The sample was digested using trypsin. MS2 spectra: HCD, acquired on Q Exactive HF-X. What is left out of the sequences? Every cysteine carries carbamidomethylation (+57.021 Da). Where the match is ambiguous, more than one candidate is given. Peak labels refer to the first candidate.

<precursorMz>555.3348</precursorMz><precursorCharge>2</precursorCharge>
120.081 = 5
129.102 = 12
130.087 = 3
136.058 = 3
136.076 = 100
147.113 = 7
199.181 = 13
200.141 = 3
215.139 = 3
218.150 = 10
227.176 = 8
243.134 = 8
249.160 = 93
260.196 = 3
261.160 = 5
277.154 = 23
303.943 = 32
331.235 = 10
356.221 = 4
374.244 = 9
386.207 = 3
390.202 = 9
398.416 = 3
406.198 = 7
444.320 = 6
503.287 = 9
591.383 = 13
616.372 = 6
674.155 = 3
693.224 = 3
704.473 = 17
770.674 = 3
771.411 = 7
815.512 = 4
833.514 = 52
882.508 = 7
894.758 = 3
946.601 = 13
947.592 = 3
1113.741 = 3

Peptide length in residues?
Residues: 9.

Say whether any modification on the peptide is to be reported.
No, nothing to report.

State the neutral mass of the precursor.
1108.655 Da, where the mass equals 2 times (m/z − 1.00728).

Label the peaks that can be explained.
120.081 → imm F
129.102 → y1-18
130.087 → y1-17
136.076 → imm Y
147.113 → y1
199.181 → int LL-28
200.141 → y2-18
215.139 → int LE-28
218.150 → y2
227.176 → int LL
243.134 → int LE
249.160 → a2
261.160 → int LF
277.154 → b2
331.235 → y3
356.221 → int LEL
374.244 → int LFL
390.202 → int ELF
406.198 → b3
444.320 → y4
503.287 → int LELF
591.383 → y5
704.473 → y6
815.512 → y7-18
833.514 → y7
946.601 → y8

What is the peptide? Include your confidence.
YLELFLLAK
Assignment confidence: 0.99
Other possibilities: -

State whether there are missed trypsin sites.
No missed cleavages.

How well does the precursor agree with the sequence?
The m/z should be 555.3339 in theory, so the error is +1.6 ppm.